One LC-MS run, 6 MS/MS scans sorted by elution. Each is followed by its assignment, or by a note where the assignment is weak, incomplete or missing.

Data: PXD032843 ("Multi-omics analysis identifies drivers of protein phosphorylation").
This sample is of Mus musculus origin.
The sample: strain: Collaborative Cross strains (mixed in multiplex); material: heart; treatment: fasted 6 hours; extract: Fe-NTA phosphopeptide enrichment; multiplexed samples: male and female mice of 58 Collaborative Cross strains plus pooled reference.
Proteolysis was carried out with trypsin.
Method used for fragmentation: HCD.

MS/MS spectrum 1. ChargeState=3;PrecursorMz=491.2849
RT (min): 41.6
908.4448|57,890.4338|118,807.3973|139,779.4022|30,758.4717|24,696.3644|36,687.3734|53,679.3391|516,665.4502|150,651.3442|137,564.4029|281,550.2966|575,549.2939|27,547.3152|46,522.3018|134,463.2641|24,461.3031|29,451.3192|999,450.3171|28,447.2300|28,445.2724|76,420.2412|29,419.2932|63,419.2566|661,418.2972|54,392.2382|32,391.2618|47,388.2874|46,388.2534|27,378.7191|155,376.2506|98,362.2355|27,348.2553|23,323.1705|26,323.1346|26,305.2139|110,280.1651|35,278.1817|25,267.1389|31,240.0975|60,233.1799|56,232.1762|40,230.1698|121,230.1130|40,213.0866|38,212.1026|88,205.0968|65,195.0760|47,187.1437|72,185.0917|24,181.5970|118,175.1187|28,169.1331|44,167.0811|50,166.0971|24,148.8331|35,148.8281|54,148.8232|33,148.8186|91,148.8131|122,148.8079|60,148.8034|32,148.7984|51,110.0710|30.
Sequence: (tmtpro)-NMEQTIK(tmtpro) (confidence 99%)
Order taken from the database: none
Marked peaks:
| m/z | ion |
|---|---|
| 212.1026 | int(QT-H2O) |
| 230.1130 | int(QT) |
| 305.2139 | whole tag |
| 388.2534 | y4-H2O++ |
| 391.2618 | a1+ |
| 419.2566 | b1+ |
| 451.3192 | y1+ |
| 522.3018 | a2+ |
| 550.2966 | b2+ |
| 564.4029 | y2+ |
| 651.3442 | a3+ |
| 665.4502 | y3+ |
| 679.3391 | b3+ |
| 779.4022 | a4+ |
| 807.3973 | b4+ |
| 890.4338 | b5-H2O+ |
| 908.4448 | b5+ |

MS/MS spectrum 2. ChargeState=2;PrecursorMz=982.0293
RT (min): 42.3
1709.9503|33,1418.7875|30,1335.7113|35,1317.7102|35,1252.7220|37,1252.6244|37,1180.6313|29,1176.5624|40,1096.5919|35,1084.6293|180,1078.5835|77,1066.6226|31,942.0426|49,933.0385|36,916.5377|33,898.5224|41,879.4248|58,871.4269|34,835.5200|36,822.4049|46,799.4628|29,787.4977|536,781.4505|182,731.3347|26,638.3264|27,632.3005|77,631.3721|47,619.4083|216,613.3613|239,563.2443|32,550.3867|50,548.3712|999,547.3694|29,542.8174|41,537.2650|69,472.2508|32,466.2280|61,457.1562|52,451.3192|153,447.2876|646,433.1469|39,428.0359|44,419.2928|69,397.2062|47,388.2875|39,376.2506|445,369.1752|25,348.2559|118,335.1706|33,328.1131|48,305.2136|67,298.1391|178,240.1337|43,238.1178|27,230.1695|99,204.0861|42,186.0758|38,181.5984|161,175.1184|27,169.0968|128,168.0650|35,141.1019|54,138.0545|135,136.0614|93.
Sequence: (tmtpro)-AAPS(ph)PAPAEPAAPK(tmtpro) (confidence 99%)
Order taken from the database: P3-S4, P5-A6, P7-A8, P10-A11
Marked peaks:
| m/z | ion |
|---|---|
| 141.1019 | int(AP-CO) |
| 169.0968 | int(AP) |
| 240.1337 | int(APA) |
| 298.1391 | int(PAE) |
| 305.2136 | whole tag |
| 348.2559 | a1+ |
| 369.1752 | int(APAE) |
| 376.2506 | b1+ |
| 419.2928 | a2+ |
| 433.1469 | int(APS(ph)P) |
| 447.2876 | b2+ |
| 451.3192 | y1+ |
| 466.2280 | int(PAPAE) |
| 537.2650 | int(PAEPAA) |
| 542.8174 | y8++ |
| 548.3712 | y2+ |
| 613.3613 | b4-H3PO4+ |
| 619.4083 | y3+ |
| 781.4505 | b6-H3PO4+ |
| 787.4977 | y5+ |
| 879.4248 | b6+ |
| 898.5224 | y6-H2O+ |
| 916.5377 | y6+ |
| 933.0385 | parent-H3PO4++ |
| 1066.6226 | y8-H2O+ |
| 1078.5835 | b9-H3PO4+ |
| 1084.6293 | y8+ |
| 1176.5624 | b9+ |
| 1252.7220 | y10+ |
| 1317.7102 | b12-H3PO4+ |
| 1418.7875 | y12-H3PO4+ |

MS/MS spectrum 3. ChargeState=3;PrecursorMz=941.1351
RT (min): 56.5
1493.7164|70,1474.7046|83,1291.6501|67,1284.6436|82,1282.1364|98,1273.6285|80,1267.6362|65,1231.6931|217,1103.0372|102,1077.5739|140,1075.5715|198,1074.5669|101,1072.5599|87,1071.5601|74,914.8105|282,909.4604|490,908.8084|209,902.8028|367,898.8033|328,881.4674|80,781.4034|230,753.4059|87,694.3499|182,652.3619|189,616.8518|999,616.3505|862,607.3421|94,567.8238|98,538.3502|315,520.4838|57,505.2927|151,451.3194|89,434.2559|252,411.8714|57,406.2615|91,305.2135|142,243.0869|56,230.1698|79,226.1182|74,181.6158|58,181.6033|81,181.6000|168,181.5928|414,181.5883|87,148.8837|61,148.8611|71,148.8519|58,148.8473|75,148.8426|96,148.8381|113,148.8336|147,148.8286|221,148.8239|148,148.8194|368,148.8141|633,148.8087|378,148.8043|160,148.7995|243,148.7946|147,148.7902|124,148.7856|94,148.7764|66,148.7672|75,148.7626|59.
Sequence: (tmtpro)-EAFEQPQTSST(ph)PPRDLDSK(tmtpro) (confidence 40%); or (tmtpro)-EAFEQPQTS(ph)STPPRDLDSK(tmtpro) (confidence 25%); or (tmtpro)-EAFEQPQTSS(ph)TPPRDLDSK(tmtpro) (confidence 20%); or (tmtpro)-EAFEQPQT(ph)SSTPPRDLDSK(tmtpro) (confidence 15%)
The peaks do not settle the modification site.
Marked peaks for the leading candidate:
| m/z | ion |
|---|---|
| 305.2135 | whole tag |
| 406.2615 | a1+ |
| 434.2559 | b1+ |
| 451.3194 | y1+ |
| 505.2927 | b2+ |
| 538.3502 | y2+ |
| 567.8238 | y7++ |
| 607.3421 | y8-H2O++ |
| 616.3505 | y8++ |
| 616.8518 | y8++ isotope |
| 652.3619 | b3+ |
| 694.3499 | int(PPRDLD) |
| 753.4059 | a4+ |
| 781.4034 | b4+ |
| 881.4674 | a5+ |
| 909.4604 | b5+ |
| 1231.6931 | y8+ |

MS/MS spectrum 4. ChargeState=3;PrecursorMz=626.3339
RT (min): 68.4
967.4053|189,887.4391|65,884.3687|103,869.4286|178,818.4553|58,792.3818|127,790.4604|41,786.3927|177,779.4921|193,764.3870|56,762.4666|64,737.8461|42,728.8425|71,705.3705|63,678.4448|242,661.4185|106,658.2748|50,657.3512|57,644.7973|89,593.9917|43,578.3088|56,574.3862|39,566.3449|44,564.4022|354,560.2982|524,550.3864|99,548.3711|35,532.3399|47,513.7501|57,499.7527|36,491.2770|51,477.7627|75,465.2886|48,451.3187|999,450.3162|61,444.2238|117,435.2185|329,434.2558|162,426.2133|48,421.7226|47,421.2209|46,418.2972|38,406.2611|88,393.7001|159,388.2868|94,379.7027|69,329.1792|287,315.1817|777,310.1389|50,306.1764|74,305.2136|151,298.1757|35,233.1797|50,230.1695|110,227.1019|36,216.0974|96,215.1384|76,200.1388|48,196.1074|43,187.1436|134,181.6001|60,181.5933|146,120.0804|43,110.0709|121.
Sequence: (tmtpro)-EGS(ph)PETLTNLK(tmtpro) (confidence 99%)
Order taken from the database: P4-E5, T6-L7
Marked peaks:
| m/z | ion |
|---|---|
| 187.1436 | int(TL-CO) |
| 215.1384 | int(TL) |
| 216.0974 | int(TN) |
| 227.1019 | int(PE) |
| 305.2136 | whole tag |
| 329.1792 | int(LTN) |
| 406.2611 | a1+ |
| 434.2558 | b1+ |
| 451.3187 | y1+ |
| 491.2770 | b2+ |
| 560.2982 | b3-H3PO4+ |
| 564.4022 | y2+ |
| 657.3512 | b4-H3PO4+ |
| 658.2748 | b3+ |
| 661.4185 | y3-NH3+ |
| 678.4448 | y3+ |
| 762.4666 | y4-NH3+ |
| 779.4921 | y4+ |
| 786.3927 | b5-H3PO4+ |
| 884.3687 | b5+ |
| 887.4391 | b6-H3PO4+ |
| 967.4053 | b6-H2O+ |

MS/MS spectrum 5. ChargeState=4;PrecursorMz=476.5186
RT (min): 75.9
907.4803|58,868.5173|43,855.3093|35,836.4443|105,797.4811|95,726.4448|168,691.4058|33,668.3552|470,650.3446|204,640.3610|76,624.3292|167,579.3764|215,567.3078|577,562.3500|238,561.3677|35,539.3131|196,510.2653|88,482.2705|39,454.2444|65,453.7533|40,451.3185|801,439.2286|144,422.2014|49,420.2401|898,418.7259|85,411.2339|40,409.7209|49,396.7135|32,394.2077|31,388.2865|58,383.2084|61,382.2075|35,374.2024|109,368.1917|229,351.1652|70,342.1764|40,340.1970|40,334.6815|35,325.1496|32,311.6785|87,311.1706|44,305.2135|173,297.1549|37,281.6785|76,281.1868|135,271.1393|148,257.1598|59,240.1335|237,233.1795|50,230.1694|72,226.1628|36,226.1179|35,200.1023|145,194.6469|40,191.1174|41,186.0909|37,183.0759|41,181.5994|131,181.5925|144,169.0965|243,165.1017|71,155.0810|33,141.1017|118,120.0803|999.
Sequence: (tmtpro)-DFTPAAQAAFQK(tmtpro) (confidence 99%)
Order taken from the database: P4-A5
Marked peaks:
| m/z | ion |
|---|---|
| 120.0803 | imm F |
| 141.1017 | int(PA-CO) |
| 169.0965 | int(PA) |
| 200.1023 | int(AQ) |
| 226.1628 | y1++ |
| 240.1335 | int(PAA) |
| 271.1393 | int(AAQ) |
| 281.6785 | y2-NH3++ |
| 305.2135 | whole tag |
| 342.1764 | int(AAQA) |
| 368.1917 | int(PAAQ) |
| 420.2401 | b1+ |
| 439.2286 | int(PAAQA) |
| 451.3185 | y1+ |
| 510.2653 | int(PAAQAA) |
| 539.3131 | a2+ |
| 561.3677 | y2-H2O+ |
| 562.3500 | y2-NH3+ |
| 567.3078 | b2+ |
| 579.3764 | y2+ |
| 640.3610 | a3+ |
| 650.3446 | b3-H2O+ |
| 668.3552 | b3+ |
| 726.4448 | y3+ |
| 797.4811 | y4+ |
| 836.4443 | b5+ |
| 868.5173 | y5+ |
| 907.4803 | b6+ |

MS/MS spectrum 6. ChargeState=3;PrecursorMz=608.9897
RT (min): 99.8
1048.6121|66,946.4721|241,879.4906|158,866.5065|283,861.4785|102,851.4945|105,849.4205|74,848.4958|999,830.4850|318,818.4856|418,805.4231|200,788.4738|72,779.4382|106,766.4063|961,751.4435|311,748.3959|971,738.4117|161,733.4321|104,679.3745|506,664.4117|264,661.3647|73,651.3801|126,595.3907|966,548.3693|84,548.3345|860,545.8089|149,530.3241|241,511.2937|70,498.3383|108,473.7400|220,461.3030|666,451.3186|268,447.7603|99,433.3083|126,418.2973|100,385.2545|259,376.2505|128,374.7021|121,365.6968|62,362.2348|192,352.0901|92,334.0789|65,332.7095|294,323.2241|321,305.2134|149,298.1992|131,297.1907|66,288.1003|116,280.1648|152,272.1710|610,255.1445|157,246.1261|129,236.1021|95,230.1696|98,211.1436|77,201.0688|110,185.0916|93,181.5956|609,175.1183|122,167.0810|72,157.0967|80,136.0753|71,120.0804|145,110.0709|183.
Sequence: (tmtpro)-GVSMSLPSS(ph)PLLPR (confidence 98%)
Order taken from the database: S8-S9
Marked peaks:
| m/z | ion |
|---|---|
| 157.0967 | int(PS-CO) |
| 167.0810 | int(PS-H2O) |
| 175.1183 | y1+ |
| 185.0916 | int(PS) |
| 211.1436 | int(LP) |
| 255.1445 | y2-NH3+ |
| 272.1710 | y2+ |
| 298.1992 | y5++ |
| 305.2134 | whole tag |
| 332.7095 | y6-H3PO4++ |
| 334.0789 | int(PSS(ph)-H2O) |
| 352.0901 | int(PSS(ph)) |
| 362.2348 | b1+ |
| 385.2545 | y3+ |
| 433.3083 | a2+ |
| 461.3030 | b2+ |
| 473.7400 | y8++ |
| 498.3383 | y4+ |
| 530.3241 | b3-H2O+ |
| 548.3345 | b3+ |
| 595.3907 | y5+ |
| 651.3801 | a4+ |
| 661.3647 | b4-H2O+ |
| 664.4117 | y6-H3PO4+ |
| 679.3745 | b4+ |
| 738.4117 | a5+ |
| 748.3959 | b5-H2O+ |
| 751.4435 | y7-H3PO4+ |
| 766.4063 | b5+ |
| 848.4958 | y8-H3PO4+ |
| 849.4205 | y7+ |
| 851.4945 | a6+ |
| 861.4785 | b6-H2O+ |
| 879.4906 | b6+ |
| 946.4721 | y8+ |
| 1048.6121 | y10-H3PO4+ |